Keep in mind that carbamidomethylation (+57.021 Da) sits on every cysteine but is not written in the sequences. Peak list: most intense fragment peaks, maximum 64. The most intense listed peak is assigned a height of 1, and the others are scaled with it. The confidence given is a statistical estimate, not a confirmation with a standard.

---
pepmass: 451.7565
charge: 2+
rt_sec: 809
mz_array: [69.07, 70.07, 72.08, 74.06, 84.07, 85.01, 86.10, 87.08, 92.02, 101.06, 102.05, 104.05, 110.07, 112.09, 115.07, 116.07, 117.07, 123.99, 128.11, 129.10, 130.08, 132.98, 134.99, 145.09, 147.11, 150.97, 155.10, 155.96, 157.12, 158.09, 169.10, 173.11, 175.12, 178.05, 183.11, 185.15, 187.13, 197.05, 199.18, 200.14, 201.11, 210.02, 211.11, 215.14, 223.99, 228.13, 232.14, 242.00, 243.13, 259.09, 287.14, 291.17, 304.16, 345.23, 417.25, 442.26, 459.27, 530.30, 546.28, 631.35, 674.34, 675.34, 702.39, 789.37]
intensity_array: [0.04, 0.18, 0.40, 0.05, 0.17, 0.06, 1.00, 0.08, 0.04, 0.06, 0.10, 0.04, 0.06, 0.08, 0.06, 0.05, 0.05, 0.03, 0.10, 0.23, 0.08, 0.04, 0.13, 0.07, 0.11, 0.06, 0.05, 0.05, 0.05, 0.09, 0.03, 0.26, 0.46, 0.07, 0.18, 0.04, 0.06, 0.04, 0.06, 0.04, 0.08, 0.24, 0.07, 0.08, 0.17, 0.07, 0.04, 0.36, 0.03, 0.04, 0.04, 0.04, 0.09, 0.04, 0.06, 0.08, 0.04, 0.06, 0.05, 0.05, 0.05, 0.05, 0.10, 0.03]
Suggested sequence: VTATANLGR
Match confidence: 99%
Modified residues: none | Calculated mass: 901.4981 Da | Precursor mass error: +0.4 ppm | Intensity explained: 36% | Cleavages seen: 7 of 8 | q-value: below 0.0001 | Species: Mus musculus | Precursor neutral mass: 901.498 Da | Residues the ladder does not order: V1-T2
Ions assigned:
* 72.08 = immonium V
* 74.06 = immonium T
* 86.10 = immonium L/I
* 112.09 = immonium R-NH3
* 158.09 = y1-NH3
* 175.12 = y1
* 232.14 = y2
* 287.14 = TAN internal
* 345.23 = y3
* 459.27 = y4
* 530.30 = y5
* 631.35 = y6
* 702.39 = y7

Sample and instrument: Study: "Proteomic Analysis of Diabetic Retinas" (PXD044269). The sample is from Mus musculus. Recorded for this sample: strain: C57BL/6J; material: retina; extract: global proteome (no glycan enrichment). Protein digestion was performed with trypsin. The mass spectrometer used for acquisition was LTQ Orbitrap Velos.